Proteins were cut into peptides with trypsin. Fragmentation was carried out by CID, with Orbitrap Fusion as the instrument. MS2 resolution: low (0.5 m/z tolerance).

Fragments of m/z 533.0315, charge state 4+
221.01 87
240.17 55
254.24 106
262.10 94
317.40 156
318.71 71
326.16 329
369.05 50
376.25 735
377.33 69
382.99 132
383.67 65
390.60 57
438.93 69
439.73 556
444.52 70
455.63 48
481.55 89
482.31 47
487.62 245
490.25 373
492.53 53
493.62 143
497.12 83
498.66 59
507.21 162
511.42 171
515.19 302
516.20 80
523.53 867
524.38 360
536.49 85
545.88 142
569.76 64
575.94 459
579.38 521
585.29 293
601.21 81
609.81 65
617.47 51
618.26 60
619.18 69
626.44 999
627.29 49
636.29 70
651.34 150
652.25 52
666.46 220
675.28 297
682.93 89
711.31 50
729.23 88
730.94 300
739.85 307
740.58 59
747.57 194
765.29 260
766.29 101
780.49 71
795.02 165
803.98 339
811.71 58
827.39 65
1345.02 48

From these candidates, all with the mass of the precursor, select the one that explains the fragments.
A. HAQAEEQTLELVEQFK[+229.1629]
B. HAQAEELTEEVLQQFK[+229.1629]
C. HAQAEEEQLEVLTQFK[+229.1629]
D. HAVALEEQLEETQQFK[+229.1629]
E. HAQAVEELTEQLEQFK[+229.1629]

Option E. Series b and y, matched ions: 14 for A, 11 for B, 10 for C, 12 for D and 25 for E.

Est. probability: 99%
Matched peaks:
  254.24 b5^2
  262.10 y2^2
  318.71 b6^2
  326.16 y3^2
  376.25 y1
  377.33 y1+i
  382.99 b7^2
  390.60 y4^2
  439.73 b8^2
  490.25 b9^2
  507.21 b5
  511.42 y6^2
  545.88 b10-H2O^2
  575.94 y7^2
  609.81 b11-H2O^2
  617.47 y8-H2O^2
  618.26 b6-H2O
  626.44 y8^2
  636.29 b6
  651.34 y3
  652.25 y3+i
  666.46 b12-H2O^2
  675.28 b12^2
  682.93 y9^2
  730.94 b13-H2O^2
  739.85 b13^2
  747.57 y10^2
  765.29 b7
  766.29 b7+i
  780.49 y4
  795.02 b14-H2O^2
  803.98 b14^2